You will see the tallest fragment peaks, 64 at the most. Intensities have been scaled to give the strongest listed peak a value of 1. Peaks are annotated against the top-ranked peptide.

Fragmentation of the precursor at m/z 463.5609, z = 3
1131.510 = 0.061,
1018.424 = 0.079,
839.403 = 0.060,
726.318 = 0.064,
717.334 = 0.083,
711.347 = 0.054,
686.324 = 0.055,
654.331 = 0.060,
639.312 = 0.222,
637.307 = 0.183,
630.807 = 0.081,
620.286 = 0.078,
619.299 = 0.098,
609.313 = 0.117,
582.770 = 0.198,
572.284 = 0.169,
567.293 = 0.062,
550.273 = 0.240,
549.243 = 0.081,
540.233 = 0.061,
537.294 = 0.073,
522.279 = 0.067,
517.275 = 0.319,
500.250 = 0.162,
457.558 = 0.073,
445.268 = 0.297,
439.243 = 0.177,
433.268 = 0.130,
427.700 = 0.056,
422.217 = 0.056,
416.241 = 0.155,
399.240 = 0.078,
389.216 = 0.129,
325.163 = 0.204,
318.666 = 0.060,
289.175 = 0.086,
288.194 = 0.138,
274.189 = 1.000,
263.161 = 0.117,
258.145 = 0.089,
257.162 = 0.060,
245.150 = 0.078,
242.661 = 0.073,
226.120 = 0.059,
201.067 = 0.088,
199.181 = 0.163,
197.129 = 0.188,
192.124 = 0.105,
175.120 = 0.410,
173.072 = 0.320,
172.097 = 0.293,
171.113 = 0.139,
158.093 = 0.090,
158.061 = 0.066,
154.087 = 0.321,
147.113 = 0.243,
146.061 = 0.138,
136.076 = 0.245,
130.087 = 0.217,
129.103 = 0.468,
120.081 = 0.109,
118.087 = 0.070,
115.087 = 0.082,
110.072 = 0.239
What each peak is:
175.12: y1+ +R
274.19: y2+ +V
389.22: y3+ +D
517.28: y4+ +Q
630.81: y10++
439.24: b4+
654.33: b6+ +QS
257.16: y2-NH3+
500.25: y4-NH3+
717.33: y5-H2O+
325.16: b3-NH3+
422.22: b4-NH3+
550.27: b5-NH3+
637.31: b6-NH3+
318.67: b6-H2O++
427.70: b7-H2O++
549.24: b9-H2O++
158.09: a2+
457.56: parent-H2O+++
Shortlist:
* QGRPQSW[Dioxidation]QDVR (prob. 90%)
PTMs: dioxidation on W7; Intensity explained: 36%; Bond coverage: 7 of 10; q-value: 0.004; Source protein: Laminin subunit beta-3 (LAMB3, Q13751)

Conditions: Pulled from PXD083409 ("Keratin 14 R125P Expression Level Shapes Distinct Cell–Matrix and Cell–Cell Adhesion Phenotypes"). Derived from Homo sapiens. Recorded for this sample: material: integrin adhesion complexes from keratinocytes; time: 72 h culture; extract: DTBP-crosslinked integrin adhesion complex isolation, in-gel trypsin digestion. Proteins were subjected to digestion with trypsin. The data come from Q Exactive HF.